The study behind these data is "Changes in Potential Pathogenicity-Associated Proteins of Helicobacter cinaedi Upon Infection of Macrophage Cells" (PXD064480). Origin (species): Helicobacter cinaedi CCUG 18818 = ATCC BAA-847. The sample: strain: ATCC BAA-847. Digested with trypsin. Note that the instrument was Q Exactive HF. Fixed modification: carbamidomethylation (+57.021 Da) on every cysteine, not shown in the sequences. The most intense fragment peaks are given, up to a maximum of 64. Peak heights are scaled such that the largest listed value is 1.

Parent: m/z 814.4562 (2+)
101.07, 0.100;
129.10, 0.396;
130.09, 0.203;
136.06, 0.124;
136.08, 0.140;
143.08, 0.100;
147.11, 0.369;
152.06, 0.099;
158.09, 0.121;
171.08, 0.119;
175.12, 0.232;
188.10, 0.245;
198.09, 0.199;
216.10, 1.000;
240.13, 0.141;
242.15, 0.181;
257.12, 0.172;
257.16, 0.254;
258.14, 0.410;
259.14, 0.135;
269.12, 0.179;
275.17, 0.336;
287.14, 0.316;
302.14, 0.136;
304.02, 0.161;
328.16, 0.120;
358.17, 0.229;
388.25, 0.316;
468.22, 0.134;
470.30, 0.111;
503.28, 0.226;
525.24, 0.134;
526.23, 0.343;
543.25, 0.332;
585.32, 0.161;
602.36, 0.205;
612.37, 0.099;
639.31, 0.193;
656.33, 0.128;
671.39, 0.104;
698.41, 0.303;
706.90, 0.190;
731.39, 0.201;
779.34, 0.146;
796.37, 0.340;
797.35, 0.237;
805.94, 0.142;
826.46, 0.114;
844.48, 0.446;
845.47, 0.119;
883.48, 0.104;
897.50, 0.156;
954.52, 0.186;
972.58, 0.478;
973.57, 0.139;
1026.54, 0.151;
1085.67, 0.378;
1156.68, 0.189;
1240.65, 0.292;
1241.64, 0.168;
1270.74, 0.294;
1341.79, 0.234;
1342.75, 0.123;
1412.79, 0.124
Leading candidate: NTAANAIKLEVDIQK
Reliability: 99%
PTMs: none | Chemical formula: C70H122N20O24 | Calculated mass: 1626.8941 Da | Explained intensity: 76% | Backbone bonds with an ion: 13 of 14 | Precursor neutral mass: 1626.898 Da | Residues the ladder does not order: N1-T2
Annotated peaks:
101.07, 0.100 = immonium Q;
129.10, 0.396 = y1-H2O;
130.09, 0.203 = y1-NH3;
136.06, 0.124 = ?;
136.08, 0.140 = ?;
143.08, 0.100 = internal AA;
147.11, 0.369 = y1;
152.06, 0.099 = ?;
158.09, 0.121 = ?;
171.08, 0.119 = ?;
175.12, 0.232 = ?;
188.10, 0.245 = a2;
198.09, 0.199 = b2-H2O;
216.10, 1.000 = b2;
240.13, 0.141 = ?;
242.15, 0.181 = internal IQ;
257.12, 0.172 = internal AAN;
257.16, 0.254 = y2-H2O;
258.14, 0.410 = y2-NH3;
259.14, 0.135 = a3;
269.12, 0.179 = b3-H2O;
275.17, 0.336 = y2;
287.14, 0.316 = b3;
302.14, 0.136 = ?;
304.02, 0.161 = ?;
328.16, 0.120 = internal AANA;
358.17, 0.229 = b4;
388.25, 0.316 = y3;
468.22, 0.134 = ?;
470.30, 0.111 = internal KLEV;
503.28, 0.226 = y4;
525.24, 0.134 = b6-H2O;
526.23, 0.343 = b6-NH3;
543.25, 0.332 = b6;
585.32, 0.161 = y5-NH3;
602.36, 0.205 = y5;
612.37, 0.099 = ?;
639.31, 0.193 = b7-NH3;
656.33, 0.128 = b7;
671.39, 0.104 = y12++;
698.41, 0.303 = ?;
706.90, 0.190 = y13++;
731.39, 0.201 = y6;
779.34, 0.146 = ?;
796.37, 0.340 = ?;
797.35, 0.237 = ?;
805.94, 0.142 = precursor-NH3++;
826.46, 0.114 = y7-H2O;
844.48, 0.446 = y7;
845.47, 0.119 = ?;
883.48, 0.104 = ?;
897.50, 0.156 = b9;
954.52, 0.186 = ?;
972.58, 0.478 = y8;
973.57, 0.139 = ?;
1026.54, 0.151 = b10;
1085.67, 0.378 = y9;
1156.68, 0.189 = y10;
1240.65, 0.292 = b12;
1241.64, 0.168 = ?;
1270.74, 0.294 = y11;
1341.79, 0.234 = y12;
1342.75, 0.123 = ?;
1412.79, 0.124 = y13